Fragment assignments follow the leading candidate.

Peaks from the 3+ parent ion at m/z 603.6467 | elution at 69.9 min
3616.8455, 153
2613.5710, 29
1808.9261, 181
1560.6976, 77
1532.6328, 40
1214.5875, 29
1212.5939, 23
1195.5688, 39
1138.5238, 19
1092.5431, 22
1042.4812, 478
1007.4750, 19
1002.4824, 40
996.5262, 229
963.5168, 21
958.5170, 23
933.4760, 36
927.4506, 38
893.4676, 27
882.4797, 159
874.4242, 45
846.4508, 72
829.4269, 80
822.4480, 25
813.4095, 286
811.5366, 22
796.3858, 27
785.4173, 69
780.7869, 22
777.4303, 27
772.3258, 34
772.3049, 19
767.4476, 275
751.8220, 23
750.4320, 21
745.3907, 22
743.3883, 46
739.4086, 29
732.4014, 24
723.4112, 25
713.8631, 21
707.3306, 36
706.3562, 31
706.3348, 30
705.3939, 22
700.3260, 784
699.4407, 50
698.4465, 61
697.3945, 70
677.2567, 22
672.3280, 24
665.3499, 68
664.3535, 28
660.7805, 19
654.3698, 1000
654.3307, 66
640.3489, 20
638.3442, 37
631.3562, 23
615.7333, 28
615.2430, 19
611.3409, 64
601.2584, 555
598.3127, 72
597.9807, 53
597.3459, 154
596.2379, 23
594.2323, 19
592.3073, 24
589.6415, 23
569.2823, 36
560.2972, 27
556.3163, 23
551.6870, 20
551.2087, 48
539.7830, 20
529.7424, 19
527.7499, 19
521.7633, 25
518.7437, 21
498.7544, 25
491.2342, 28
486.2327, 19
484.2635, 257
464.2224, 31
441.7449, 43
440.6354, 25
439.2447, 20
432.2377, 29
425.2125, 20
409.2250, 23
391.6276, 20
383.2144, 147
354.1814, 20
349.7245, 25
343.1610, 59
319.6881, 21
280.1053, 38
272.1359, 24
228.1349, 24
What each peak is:
m/z 228.1349: int LN
m/z 272.1359: b2+
m/z 343.1610: int LND
m/z 354.1814: b3-NH3+
m/z 383.2144: y3+
m/z 441.7449: y8++
m/z 484.2635: y4+
m/z 486.2327: b4+
m/z 569.2823: b10-H2O++
m/z 597.3459: y5+
m/z 597.9807: precursor-NH3+++
m/z 598.3127: precursor-NH3+++ iso1
m/z 601.2584: b5+
m/z 654.3307: b12-H2O++
m/z 654.3698: y6+
m/z 672.3280: a6+
m/z 700.3260: b6+
m/z 713.8631: b13++
m/z 750.4320: y7-NH3+
m/z 767.4476: y7+
m/z 785.4173: a7+
m/z 796.3858: b7-NH3+
m/z 813.4095: b7+
m/z 882.4797: y8+
m/z 927.4506: b8+
m/z 996.5262: y9+
m/z 1042.4812: b9+
m/z 1138.5238: b10-NH3+
m/z 1195.5688: b11-NH3+
m/z 1212.5939: b11+
m/z 1808.9261: precursor+
Peptide call: DRVDDVLNDLGLTHAR
Probability correct: 0.99
Chemical formula: C75H125N25O27; Theoretical neutral mass: 1807.9177 Da; Precursor mass error: +0.3 ppm; Backbone bonds with an ion: 11 of 15; Order taken from the database: D1-R2, V3-D4, H14-R16

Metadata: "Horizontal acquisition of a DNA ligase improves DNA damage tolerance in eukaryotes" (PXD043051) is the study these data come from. The analysed material came from Adineta vaga. Recorded for this sample: material: whole animal soluble protein extract. Enzyme used for proteolysis: trypsin. These spectra were measured on timsTOF Pro.